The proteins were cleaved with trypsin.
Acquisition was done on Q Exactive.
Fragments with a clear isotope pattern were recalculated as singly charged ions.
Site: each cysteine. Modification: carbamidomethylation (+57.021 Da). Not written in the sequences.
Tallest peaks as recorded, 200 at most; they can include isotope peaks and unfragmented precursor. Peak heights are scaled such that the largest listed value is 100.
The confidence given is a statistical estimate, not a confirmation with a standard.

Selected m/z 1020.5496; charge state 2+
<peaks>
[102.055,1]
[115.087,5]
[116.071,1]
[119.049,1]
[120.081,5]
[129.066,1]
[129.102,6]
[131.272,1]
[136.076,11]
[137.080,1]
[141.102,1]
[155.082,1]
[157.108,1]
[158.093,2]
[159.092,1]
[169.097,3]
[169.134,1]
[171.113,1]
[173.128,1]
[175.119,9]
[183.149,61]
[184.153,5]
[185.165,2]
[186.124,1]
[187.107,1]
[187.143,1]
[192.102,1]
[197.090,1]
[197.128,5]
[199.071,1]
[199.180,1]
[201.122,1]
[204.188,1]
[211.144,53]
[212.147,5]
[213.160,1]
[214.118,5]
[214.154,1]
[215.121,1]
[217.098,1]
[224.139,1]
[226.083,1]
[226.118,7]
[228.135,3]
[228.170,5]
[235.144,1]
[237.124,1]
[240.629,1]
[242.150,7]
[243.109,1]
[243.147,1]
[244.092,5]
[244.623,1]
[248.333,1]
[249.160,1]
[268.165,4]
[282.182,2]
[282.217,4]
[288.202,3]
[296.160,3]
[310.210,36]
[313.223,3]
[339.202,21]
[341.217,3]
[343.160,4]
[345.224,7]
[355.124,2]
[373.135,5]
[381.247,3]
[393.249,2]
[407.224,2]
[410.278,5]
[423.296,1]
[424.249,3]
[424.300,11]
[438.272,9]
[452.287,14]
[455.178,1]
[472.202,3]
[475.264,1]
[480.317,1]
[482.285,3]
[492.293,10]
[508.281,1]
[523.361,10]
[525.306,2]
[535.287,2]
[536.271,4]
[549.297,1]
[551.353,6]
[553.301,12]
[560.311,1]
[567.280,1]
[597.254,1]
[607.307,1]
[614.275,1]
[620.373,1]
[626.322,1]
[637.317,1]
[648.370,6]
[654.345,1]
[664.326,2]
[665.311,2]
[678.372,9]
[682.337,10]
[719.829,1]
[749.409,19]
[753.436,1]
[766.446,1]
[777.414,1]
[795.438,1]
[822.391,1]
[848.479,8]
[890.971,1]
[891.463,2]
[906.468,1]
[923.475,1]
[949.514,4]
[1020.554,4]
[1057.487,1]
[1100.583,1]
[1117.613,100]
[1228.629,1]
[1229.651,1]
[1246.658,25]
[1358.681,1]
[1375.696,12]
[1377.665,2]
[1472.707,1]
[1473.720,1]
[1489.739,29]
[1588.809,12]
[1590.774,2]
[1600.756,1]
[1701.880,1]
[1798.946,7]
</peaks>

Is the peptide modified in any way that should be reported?
No modification to report.

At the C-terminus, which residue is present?
Arginine, written R.

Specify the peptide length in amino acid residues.
19 residues.

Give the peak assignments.
175.119 y1, 288.202 y2, 345.224 y3, 492.293 y4, 678.372 y5, 749.409 y6, 848.479 y7, 1117.613 y10, 1246.658 y11, 1375.696 y12, 1489.739 y13, 1588.809 y14, 1701.880 y15, 1798.946 y16, 129.066 b2, 242.150 b3, 339.202 b4, 452.287 b5, 551.353 b6, 923.475 b9, 157.108 y1-H2O, 158.093 y1-NH3, 475.264 y4-NH3, 1100.583 y10-NH3, 1358.681 y12-NH3, 1472.707 y13-NH3, 890.971 y16-H2O++, 891.463 y16-NH3++, 224.139 b3-H2O, 648.370 b7-NH3, 777.414 b8-NH3, 214.154 a3, 523.361 a6, 1020.554 p++, 141.102 int(PA-CO), 169.097 int(PA), 171.113 int(GL), 173.128 int(TV-CO), 183.149 int(LP-CO), 185.165 int(IV-CO), 186.124 int(VN-CO), 201.122 int(TV), 211.144 int(LP), 213.160 int(IV), 214.118 int(VN), 226.083 int(NE-H2O), 244.092 int(NE), 268.165 int(GLP), 310.210 int(PIV), 343.160 int(VNE), 355.124 int(NEE-H2O), 373.135 int(NEE), 381.247 int(GLPI), 423.296 int(LPIV), 472.202 int(VNEE), 553.301 int(PIVNE), 682.337 int(PIVNEE), 102.055 Imm-E, 120.081 Imm-F, 159.092 Imm-W, 184.153 int(LP-CO) isotope, 212.147 int(LP) isotope, 215.121 int(VN) isotope, 1473.720 y13-NH3 isotope

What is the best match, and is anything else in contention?
AGLPIVNEEPATVAWFGLR
Probability correct: 99%

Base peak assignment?
Peak at m/z 1117.613, assigned y10: the last 10 residues (PATVAWFGLR), charge 1+.